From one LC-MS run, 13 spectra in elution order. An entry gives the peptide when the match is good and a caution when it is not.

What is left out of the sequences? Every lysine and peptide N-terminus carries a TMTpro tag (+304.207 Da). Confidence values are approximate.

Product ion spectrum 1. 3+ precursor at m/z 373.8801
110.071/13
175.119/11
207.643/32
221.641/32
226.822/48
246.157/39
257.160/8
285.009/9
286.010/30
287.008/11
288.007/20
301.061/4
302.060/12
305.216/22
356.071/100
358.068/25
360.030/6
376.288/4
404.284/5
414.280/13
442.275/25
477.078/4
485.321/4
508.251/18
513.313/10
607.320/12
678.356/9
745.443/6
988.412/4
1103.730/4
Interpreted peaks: [(110.071, "immonium H"), (175.119, "y1"), (221.641, "b1++"), (246.157, "y2"), (257.160, "b2++"), (305.216, "tag ion"), (414.280, "a1"), (442.275, "b1"), (485.321, "a2"), (508.251, "y4"), (513.313, "b2"), (607.320, "y5"), (678.356, "y6")]
Likeliest peptide: HAVFDAR, 0.80

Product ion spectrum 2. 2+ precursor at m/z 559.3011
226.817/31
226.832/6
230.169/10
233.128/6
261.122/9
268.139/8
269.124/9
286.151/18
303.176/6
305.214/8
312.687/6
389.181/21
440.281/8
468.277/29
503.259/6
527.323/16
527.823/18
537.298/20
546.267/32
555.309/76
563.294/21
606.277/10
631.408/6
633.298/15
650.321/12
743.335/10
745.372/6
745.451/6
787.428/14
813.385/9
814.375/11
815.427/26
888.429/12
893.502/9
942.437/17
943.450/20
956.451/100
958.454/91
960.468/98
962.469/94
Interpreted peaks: -
Likeliest peptide: unknown

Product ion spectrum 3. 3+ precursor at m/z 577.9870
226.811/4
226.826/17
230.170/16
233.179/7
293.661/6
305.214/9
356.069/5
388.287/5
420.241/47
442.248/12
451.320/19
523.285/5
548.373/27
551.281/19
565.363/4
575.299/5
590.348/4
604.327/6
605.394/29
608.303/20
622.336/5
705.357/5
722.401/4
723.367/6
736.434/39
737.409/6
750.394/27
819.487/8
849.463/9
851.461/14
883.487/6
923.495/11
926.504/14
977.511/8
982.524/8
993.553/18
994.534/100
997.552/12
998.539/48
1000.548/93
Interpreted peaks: [(305.214, "tag ion"), (420.241, "b1"), (442.248, "y5++"), (451.320, "y1"), (604.327, "b3-H2O"), (622.336, "b3"), (722.401, "a4"), (750.394, "b4"), (819.487, "y5-CH4SO"), (849.463, "b5"), (883.487, "y5")]
Likeliest peptide: DTTQVPSTM(ox)K, 0.99
Explained intensity: 21%

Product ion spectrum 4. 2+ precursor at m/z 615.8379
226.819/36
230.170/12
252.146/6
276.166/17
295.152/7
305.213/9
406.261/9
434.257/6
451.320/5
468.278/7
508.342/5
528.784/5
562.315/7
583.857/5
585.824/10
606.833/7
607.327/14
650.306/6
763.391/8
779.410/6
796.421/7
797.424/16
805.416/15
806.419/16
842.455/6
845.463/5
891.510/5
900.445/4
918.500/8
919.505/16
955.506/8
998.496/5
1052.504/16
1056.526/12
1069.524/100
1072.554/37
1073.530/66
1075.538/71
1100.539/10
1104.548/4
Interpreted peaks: [(276.166, "y2"), (305.213, "tag ion"), (468.278, "b1"), (606.833, "precursor-H2O++"), (607.327, "precursor-NH3++"), (650.306, "y6"), (763.391, "y7"), (955.506, "b6")]
Likeliest peptide: YLSTGETR, 0.35

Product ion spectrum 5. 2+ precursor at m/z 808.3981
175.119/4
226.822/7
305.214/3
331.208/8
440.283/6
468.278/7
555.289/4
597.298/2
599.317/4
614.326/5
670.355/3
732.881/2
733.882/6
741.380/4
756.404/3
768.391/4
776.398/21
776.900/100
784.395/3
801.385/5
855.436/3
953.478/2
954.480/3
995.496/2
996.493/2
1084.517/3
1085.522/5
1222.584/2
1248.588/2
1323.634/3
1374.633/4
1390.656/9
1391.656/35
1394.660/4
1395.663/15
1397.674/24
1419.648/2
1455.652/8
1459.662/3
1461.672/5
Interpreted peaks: [(175.119, "y1"), (305.214, "tag ion"), (331.208, "y3"), (440.283, "a1"), (468.278, "b1"), (597.298, "y6-NH3"), (599.317, "b2"), (614.326, "y6"), (670.355, "b3"), (756.404, "a4"), (776.398, "precursor-CH4SO++"), (784.395, "b4"), (855.436, "b5"), (953.478, "y10-CH4SO"), (954.480, "y10-CH4SO isotope"), (995.496, "b7-CH4SO"), (996.493, "b7-CH4SO isotope"), (1084.517, "y11-CH4SO")]
Likeliest peptide: YMANAM(ox)GPEGVR, 0.90
Explained intensity: 25%

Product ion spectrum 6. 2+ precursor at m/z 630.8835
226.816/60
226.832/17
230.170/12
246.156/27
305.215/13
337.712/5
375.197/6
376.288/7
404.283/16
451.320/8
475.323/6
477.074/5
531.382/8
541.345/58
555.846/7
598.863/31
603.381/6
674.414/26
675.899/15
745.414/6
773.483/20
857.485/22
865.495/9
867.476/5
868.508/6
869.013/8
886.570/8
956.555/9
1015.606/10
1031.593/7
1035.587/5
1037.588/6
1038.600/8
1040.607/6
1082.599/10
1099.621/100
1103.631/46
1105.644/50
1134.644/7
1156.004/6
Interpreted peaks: [(246.156, "y2"), (305.215, "tag ion"), (375.197, "y3"), (603.381, "b3"), (773.483, "b5"), (886.570, "b6"), (1015.606, "b7")]
Likeliest peptide: AQVGLIEAR, 0.55

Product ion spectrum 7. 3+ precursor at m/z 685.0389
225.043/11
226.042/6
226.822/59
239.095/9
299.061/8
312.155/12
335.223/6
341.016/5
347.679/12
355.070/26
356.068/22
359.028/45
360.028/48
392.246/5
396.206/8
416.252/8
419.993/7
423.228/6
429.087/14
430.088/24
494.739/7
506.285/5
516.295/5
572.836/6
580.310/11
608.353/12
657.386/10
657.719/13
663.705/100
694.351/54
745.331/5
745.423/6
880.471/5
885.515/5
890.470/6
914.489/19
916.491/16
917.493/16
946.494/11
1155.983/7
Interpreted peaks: [(416.252, "b5++"), (516.295, "b7++"), (572.836, "b8++"), (608.353, "b9++"), (663.705, "precursor-CH4SO+++"), (880.471, "b14-H2O++"), (885.515, "b6-NH3")]
Likeliest peptide: VVRGDAELAQSISM(ox)TR, 0.90
Explained intensity: 21%

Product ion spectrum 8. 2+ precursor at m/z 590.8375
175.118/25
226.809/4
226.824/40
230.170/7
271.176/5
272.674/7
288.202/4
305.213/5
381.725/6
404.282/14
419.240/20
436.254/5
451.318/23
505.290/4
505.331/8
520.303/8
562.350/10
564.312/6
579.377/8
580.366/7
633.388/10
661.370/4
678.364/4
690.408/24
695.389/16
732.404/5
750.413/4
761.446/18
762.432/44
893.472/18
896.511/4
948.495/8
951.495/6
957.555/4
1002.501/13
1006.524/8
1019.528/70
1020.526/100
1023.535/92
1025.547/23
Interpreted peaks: [(175.118, "y1"), (271.176, "y2-NH3"), (288.202, "y2"), (305.213, "tag ion"), (419.240, "y3"), (520.303, "b2"), (633.388, "b3"), (661.370, "y5"), (762.432, "b4"), (893.472, "b5")]
Likeliest peptide: NTLEMIR, 0.65

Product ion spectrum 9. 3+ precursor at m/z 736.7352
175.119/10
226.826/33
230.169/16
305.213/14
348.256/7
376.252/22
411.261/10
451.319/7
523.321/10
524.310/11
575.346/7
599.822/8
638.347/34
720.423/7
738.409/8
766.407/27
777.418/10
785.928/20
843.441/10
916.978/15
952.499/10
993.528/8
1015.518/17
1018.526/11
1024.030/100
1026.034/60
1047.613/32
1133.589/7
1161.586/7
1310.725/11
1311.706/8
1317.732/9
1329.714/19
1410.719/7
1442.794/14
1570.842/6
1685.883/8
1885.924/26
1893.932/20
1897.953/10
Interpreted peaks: [(305.213, "tag ion"), (451.319, "y1"), (524.310, "y6++"), (1047.613, "y6"), (1133.589, "a7"), (1161.586, "b7"), (1311.706, "y8"), (1685.883, "y11")]
Likeliest peptide: M(ox)AQFVYTM(ox)HRVGK, 0.30

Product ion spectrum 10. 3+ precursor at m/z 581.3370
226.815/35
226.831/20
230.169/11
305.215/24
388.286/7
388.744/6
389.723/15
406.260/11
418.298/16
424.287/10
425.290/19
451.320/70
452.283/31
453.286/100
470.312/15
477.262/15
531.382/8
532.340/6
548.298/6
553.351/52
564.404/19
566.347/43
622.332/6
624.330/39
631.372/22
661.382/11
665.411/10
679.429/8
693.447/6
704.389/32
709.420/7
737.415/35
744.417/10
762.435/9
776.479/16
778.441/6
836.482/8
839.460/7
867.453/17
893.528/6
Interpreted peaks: [(305.215, "tag ion"), (388.744, "y4++"), (451.320, "y1"), (477.262, "b2"), (548.298, "b3"), (566.347, "y2"), (679.429, "y3"), (704.389, "b5"), (776.479, "y4"), (839.460, "a6"), (867.453, "b6")]
Likeliest peptide: GDAVGYVPLDK, 0.99
Explained intensity: 31%

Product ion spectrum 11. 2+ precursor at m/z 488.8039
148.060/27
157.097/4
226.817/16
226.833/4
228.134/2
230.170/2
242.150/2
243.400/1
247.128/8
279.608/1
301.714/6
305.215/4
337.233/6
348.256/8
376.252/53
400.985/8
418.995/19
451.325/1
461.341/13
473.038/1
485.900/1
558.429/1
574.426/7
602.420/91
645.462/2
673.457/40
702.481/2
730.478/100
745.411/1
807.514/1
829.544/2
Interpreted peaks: [(148.060, "y1"), (157.097, "int GV"), (228.134, "int AGV"), (242.150, "int IAG"), (247.128, "y2"), (305.215, "tag ion"), (348.256, "a1"), (376.252, "b1"), (461.341, "a2"), (574.426, "a3"), (602.420, "b3"), (645.462, "a4"), (673.457, "b4"), (702.481, "a5"), (730.478, "b5"), (829.544, "b6")]
Likeliest peptide: AIIAGVE, 0.75

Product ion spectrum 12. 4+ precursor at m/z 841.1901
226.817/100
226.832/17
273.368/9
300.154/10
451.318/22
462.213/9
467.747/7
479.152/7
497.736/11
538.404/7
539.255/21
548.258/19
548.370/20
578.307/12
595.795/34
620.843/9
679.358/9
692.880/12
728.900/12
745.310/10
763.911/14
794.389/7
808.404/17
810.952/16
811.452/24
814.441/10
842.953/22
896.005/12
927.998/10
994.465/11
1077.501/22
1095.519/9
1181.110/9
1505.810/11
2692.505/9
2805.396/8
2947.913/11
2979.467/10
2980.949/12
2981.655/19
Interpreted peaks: [(300.154, "int IAD"), (578.307, "b3"), (679.358, "b4"), (692.880, "y10++"), (763.911, "y12++"), (808.404, "b5"), (810.952, "y14-CH4SO++"), (811.452, "y14-CH4SO++ isotope"), (814.441, "y13++"), (842.953, "y14++"), (896.005, "y16-CH4SO++"), (927.998, "y16++"), (994.465, "b7"), (1077.501, "b8-H2O"), (1095.519, "b8")]
Likeliest peptide: SGETEDATIADLAVGTAAGQIKTGSM(ox)SR, 0.90
Explained intensity: 34%

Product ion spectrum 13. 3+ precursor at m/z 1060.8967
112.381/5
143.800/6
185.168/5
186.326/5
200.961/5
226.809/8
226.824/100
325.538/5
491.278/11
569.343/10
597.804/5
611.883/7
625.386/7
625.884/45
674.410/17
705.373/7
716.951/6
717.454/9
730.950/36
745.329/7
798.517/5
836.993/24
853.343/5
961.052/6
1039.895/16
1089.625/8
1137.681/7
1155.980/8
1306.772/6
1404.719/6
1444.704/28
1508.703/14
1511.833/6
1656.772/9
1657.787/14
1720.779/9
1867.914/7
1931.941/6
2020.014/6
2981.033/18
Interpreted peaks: [(491.278, "b2"), (569.343, "b5++"), (625.884, "b6++"), (674.410, "b7++"), (705.373, "b4"), (730.950, "b8++"), (836.993, "b10++"), (1137.681, "b5"), (1444.704, "y13-CH4SO"), (1508.703, "y13"), (1720.779, "y15")]
Likeliest peptide: ADVDKLPIPDPEDELGYVM(ox)NAVR, 0.90
Explained intensity: 41%

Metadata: Proteins were proteolysed with trypsin. Spectrometer: Orbitrap Fusion Lumos.